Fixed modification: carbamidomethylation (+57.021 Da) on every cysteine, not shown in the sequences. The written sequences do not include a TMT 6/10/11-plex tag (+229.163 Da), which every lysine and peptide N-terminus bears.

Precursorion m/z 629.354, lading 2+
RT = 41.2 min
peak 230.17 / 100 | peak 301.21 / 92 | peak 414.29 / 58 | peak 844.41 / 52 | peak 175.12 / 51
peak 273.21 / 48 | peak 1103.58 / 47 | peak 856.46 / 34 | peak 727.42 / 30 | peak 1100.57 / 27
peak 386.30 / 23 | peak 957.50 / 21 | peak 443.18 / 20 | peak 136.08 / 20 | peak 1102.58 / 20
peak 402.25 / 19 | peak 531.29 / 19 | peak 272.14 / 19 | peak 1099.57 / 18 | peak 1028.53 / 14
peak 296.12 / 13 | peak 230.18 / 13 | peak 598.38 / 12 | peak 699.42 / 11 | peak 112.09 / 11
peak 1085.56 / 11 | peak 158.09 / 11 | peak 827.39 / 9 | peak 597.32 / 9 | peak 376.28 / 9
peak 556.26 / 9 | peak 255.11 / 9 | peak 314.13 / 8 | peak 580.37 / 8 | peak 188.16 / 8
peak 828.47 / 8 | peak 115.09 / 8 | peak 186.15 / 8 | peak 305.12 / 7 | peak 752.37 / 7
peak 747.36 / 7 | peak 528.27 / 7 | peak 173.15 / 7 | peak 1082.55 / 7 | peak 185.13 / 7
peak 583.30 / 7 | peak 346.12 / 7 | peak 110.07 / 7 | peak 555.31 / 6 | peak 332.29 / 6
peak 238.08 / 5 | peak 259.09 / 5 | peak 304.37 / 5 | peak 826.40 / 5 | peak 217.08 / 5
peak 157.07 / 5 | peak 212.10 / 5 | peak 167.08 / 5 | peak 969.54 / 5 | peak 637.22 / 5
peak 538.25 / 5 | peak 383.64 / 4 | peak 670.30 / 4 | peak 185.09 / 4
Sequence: ALPSEELNR (confident)
PTMs: only the fixed ones
Formula: C51[13C]4H93N14[15N]O18
Monoisotopic mass: 1256.6928 Da
Cleavages seen: 8 of 8
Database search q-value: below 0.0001
Protein match: Eukaryotic translation initiation factor 4 gamma 1 (EIF4G1, Q04637)
Peak assignments:
175.12: y1 +R
402.25: y3 +LN
531.29: y4 +E
747.36: y6 +SE
844.41: y7 +P
957.50: y8 +L
301.21: b1 +A
414.29: b2 +L
598.38: b4 +PS
727.42: b5 +E
856.46: b6 +E
969.54: b7 +L
158.09: y1-NH3
272.14: y2-NH3
826.40: y7-H2O
827.39: y7-NH3
580.37: b4-H2O
273.21: a1
386.30: a2
699.42: a5
828.47: a6
167.08: int PS-H2O
185.09: int PS
217.08: int SE
259.09: int EE
296.12: int PSE-H2O
314.13: int PSE
346.12: int SEE
443.18: int PSEE
556.26: int PSEEL
670.30: int PSEELN
112.09: R-NH3 immonium
230.17: whole tag

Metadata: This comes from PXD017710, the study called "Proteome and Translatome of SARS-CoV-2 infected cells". Species sampled: Homo sapiens. Sample details: run type: fraction series; material: cells; fraction: 2. Proteins were subjected to digestion with trypsin. The spectra come from Q Exactive HF, and fragmentation was by HCD.